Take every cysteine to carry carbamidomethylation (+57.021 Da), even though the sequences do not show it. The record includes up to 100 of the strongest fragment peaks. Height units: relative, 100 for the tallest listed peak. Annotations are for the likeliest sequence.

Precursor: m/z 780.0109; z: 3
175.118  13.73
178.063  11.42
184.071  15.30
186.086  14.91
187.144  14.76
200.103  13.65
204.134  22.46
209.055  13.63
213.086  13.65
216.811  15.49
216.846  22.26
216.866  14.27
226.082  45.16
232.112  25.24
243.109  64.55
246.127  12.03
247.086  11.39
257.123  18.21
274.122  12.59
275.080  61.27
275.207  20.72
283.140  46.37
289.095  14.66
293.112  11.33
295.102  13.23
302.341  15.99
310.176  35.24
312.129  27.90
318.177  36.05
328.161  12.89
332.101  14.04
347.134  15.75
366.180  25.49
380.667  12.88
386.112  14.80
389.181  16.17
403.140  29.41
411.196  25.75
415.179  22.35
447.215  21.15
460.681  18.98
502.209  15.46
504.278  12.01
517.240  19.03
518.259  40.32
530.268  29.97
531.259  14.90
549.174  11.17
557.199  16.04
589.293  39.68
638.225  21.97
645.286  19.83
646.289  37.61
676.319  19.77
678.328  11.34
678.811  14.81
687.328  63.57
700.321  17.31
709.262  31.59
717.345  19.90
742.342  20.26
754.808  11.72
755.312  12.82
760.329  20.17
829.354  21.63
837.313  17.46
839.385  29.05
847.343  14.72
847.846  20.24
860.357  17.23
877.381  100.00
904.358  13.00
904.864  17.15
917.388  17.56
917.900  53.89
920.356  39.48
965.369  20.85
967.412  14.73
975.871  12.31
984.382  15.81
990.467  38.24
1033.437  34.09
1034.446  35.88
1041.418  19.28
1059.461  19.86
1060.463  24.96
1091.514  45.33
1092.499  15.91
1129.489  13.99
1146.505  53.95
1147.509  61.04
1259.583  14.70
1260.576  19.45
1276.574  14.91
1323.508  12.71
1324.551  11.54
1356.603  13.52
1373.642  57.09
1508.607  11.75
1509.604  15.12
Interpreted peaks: y(2) (204.134); y(3) (318.177); y(4) (447.215); y(5) (518.259); y(6) (589.293); y(7) (717.345); y(8) (877.381); y(9) (990.467); y(10) (1091.514); y(12) (1276.574); y(13) (1373.642); y(13)++ (687.328); b(3) (275.080); b(6) (638.225); b(7) (709.262); b(8) (837.313); b(9) (965.369); y(7)-NH3 (700.321); y(8)-NH3 (860.357); y(12)-NH3 (1259.583); y(13)-NH3 (1356.603); y(13)-H2O++ (678.328); y(13)-NH3++ (678.811); y(14)-H2O++ (742.342); b(5)-H2O (549.174); a(3) (247.086); QPG internal (283.140); AQQ internal (328.161); QQPG internal (411.196); y(12)-NH3 iso1 (1260.576)
Hits:
#1 GGCYEAAQQPGQTICQAAENGK (99%)
Mods: only the fixed ones; Chemical formula: C94H148N30O36S2; Precursor mass error: -0.2 ppm; Explained intensity: 38%; Cleavages seen: 15 of 21; Order taken from the database: G1-C3, Y4-A6, G11-Q12, G21-K22

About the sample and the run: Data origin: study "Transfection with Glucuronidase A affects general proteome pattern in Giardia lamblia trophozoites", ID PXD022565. Organism: Giardia duodenalis assemblage B. The sample: strain: WBC6; material: trophozoites; genotype: wild type (untransfected); medium: modified TYI-S-33. Proteolytic enzyme: trypsin. The mass spectrometer used was Q Exactive HF, with HCD as the fragmentation method.